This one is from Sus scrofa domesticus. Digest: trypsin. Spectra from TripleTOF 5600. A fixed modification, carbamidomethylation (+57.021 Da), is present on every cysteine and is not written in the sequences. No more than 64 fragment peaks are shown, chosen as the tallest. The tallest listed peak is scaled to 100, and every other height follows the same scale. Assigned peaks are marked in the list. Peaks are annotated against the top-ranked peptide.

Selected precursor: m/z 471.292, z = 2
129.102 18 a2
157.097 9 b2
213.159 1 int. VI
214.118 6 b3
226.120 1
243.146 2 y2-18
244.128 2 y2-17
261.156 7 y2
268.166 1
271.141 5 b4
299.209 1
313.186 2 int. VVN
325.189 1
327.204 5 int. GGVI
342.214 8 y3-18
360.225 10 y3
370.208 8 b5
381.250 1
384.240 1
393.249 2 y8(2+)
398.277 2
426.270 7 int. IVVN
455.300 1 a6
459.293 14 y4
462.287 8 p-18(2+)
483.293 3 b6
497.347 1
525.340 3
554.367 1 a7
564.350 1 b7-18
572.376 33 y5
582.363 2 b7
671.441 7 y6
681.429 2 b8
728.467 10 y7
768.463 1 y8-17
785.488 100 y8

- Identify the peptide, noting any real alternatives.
  1. GVGGVIVVNK	0.99